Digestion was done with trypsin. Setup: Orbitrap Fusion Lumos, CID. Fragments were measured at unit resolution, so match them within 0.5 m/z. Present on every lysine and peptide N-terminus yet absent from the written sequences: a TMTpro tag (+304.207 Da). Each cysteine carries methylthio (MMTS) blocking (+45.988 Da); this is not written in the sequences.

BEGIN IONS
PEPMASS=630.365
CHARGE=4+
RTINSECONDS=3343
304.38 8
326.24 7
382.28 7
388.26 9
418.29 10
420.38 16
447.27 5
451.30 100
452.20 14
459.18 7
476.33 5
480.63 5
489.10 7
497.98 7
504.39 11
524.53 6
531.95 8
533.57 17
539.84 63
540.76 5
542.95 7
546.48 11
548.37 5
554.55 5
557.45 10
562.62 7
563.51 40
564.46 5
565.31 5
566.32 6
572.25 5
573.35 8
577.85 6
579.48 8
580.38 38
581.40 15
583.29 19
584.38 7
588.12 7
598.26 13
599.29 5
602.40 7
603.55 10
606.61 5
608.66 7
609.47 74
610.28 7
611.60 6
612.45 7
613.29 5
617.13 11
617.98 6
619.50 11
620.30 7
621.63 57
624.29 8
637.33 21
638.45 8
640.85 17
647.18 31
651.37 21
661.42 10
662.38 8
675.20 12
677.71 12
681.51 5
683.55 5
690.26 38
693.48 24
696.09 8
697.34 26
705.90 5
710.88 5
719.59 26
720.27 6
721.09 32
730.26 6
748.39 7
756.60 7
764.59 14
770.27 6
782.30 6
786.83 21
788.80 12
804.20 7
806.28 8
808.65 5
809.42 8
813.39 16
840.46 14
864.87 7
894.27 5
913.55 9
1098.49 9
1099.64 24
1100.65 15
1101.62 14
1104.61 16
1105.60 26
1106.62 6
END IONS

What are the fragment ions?
y1 +K 451.30, y2 +E 580.38, y3 +L 693.48, y4^2+ +K 563.51, y6^2+ +DI 677.71, y7^2+ +S 721.09, y8^2+ +A 756.60, y9^2+ +N 813.39, b2 +QA 504.39, b3 +M[Oxidation] 651.37, b4 +L 764.59, b7^2+ +ENA 539.84, b8^2+ +S 583.29, b9^2+ +D 640.85, b10^2+ +I 697.34, b11^2+ +K 913.55, a2 476.33, y1 M+1 452.20, y2 M+1 581.40

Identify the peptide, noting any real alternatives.
QAM[Oxidation]LENASDIKLEK (0.99)

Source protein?
ATP-binding cassette sub-family F member 1 (ABCF1, Q8NE71), residues 295 to 308.

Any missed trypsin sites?
Yes, 1: after K11.

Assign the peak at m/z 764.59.
For m/z 764.59, the assignment is b4: the first 4 residues (QAML), charge 1+.

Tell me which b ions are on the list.
b2, b3, b4, b7, b8, b9, b10 and b11.